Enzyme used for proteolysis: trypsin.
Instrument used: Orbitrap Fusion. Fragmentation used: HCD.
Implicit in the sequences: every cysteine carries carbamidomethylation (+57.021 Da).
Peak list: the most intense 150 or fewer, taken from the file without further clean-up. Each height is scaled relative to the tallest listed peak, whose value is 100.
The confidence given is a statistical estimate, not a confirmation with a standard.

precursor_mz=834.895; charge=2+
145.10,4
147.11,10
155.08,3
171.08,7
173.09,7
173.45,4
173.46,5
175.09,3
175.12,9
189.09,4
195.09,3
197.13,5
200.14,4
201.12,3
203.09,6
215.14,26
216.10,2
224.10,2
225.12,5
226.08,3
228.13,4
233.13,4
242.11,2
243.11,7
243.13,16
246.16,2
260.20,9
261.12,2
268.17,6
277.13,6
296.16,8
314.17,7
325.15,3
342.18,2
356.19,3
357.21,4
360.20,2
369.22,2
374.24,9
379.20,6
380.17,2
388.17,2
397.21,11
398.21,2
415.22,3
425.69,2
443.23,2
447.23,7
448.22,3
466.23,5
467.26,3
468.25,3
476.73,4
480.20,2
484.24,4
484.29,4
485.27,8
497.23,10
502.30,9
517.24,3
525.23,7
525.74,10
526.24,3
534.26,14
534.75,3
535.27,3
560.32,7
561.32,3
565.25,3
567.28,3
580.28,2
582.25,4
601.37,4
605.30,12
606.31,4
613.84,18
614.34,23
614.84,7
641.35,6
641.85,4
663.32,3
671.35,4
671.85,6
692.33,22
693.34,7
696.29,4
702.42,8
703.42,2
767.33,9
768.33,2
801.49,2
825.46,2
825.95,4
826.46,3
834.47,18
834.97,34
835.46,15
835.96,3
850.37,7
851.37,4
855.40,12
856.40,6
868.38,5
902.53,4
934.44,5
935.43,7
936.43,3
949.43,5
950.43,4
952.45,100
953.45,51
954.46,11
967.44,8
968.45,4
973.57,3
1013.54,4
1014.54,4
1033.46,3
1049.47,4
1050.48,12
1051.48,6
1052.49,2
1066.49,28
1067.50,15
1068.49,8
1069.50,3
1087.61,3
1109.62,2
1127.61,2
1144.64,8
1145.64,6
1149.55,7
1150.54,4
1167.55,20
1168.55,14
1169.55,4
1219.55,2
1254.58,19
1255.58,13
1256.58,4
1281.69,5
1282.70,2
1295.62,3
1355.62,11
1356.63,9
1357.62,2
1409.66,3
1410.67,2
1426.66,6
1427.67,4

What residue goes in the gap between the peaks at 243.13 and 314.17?
The gap amounts to 71.04; the matching residue is alanine (A) at residue mass 71.04.

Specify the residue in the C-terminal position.
R, arginine.

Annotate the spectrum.
175.12	y1 +R
246.16	y2 +A
360.20	y3 +N
447.23	y4 +S
534.26	y5 +S
605.30	y6 +A
692.33	y7 +S
855.40	y8 +Y
952.45	y9 +P
476.73	y9^2
1066.49	y10 +N
1167.55	y11 +T
1254.58	y12 +S
1355.62	y13 +T
1426.66	y14 +A
243.13	b2 +EL
314.17	b3 +A
415.22	b4 +T
517.24	y5-NH3
934.44	y9-H2O
935.43	y9-NH3
1049.47	y10-NH3
225.12	b2-H2O
296.16	b3-H2O
397.21	b4-H2O
484.24	b5-H2O
215.14	a2
145.10	AT-CO internal
155.08	AT-H2O internal
171.08	TS-H2O internal
173.09	AT internal
189.09	TS internal
216.10	TN internal
233.13	PY-CO internal
261.12	PY internal
398.21	b4-H2O 13C
535.27	y5 13C
606.31	y6 13C
693.34	y7 13C
856.40	y8 13C
936.43	y9-NH3 13C
953.45	y9 13C
954.46	y9 13C2
1067.50	y10 13C
1168.55	y11 13C
1169.55	y11 13C2
1255.58	y12 13C
1256.58	y12 13C2
1356.63	y13 13C
1357.62	y13 13C2
1427.67	y14 13C

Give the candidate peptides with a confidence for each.
ELATSTNPYSASSNAR 0.99
Apparently also in the isolation window: MAGQHGNATVTVQNLK/2 at m/z 834.93, with y1 147.11, b2 203.09, y2 260.20, y3 374.24, b4 388.17, y4 502.30, b5 525.23, b6 582.25, y5 601.37, b7 696.29, y6 702.42, b8 767.33, y7 801.49, b9 868.38, y8 902.53, b10 967.44, y9 973.57, b11 1068.49, y10 1087.61, y11 1144.64, y12 1281.69, b13 1295.62, b14 1409.66